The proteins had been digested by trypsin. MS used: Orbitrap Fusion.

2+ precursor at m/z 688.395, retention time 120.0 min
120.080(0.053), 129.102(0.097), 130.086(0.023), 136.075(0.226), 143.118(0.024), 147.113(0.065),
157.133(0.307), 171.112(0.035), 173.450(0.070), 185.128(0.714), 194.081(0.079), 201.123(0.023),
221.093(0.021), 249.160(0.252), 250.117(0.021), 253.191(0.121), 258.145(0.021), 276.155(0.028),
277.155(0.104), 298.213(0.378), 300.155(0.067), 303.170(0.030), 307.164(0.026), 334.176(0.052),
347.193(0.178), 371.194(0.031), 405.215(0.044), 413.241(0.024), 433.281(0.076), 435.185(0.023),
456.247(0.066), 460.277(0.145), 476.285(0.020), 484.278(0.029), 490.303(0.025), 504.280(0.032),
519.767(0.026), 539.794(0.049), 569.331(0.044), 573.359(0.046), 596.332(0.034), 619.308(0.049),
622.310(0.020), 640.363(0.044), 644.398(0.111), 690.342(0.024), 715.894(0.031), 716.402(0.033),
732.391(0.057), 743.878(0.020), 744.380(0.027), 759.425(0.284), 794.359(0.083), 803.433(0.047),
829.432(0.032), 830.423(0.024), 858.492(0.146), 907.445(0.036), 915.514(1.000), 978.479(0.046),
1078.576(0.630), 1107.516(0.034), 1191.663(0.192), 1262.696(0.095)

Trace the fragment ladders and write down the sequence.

With m/z 688.395 and charge 2+, the precursor has a neutral mass of 1374.775 Da.

y-ion ladder, read starting at the C-terminus, from H2O plus a proton (19.018):
y1 147.113: +128.095 = K
y2 276.155: +129.042 = E
y3 347.193: +71.038 = A
y4 460.277: +113.084 = L/I
y5 573.359: +113.082 = L/I
y6 644.398: +71.039 = A
y7 759.425: +115.027 = D
y8 858.492: +99.067 = V
y9 915.514: +57.022 = G
y10 1078.576: +163.062 = Y
y11 1191.663: +113.087 = L/I
y12 1262.696: +71.033 = A
Whole peptide (MH+) minus the last y ion: 113.09 = L/I

Start at 1.007 (a proton) and follow the b series from the N-terminus:
b2 185.128: +184.121 = a gap, perhaps A + L/I
b3 298.213: +113.085 = L/I
b 732.391: +434.178 = an open gap
b 803.433: +71.042 = A

The matching sequence is IALYGVDALIAEK, which has a calculated mass of 1374.776 Da. The mass differences alone cannot distinguish L from I.

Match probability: 99%
Ions assigned: 129.102: y1-H2O, 130.086: y1-NH3, 136.075: immonium Y, 147.113: y1, 157.133: a2, 185.128: b2, 221.093: internal YG, 249.160: internal LY-CO, 258.145: y2-H2O, 276.155: y2, 277.155: internal LY, 298.213: b3, 300.155: internal DAL, 334.176: internal LYG, 347.193: y3, 405.215: internal ALYG, 413.241: internal DALI, 435.185: internal YGVD, 460.277: y4, 539.794: y10^2, 573.359: y5, 596.332: y11^2, 644.398: y6, 732.391: b7, 759.425: y7, 803.433: b8, 858.492: y8, 915.514: y9, 1078.576: y10, 1191.663: y11, 1262.696: y12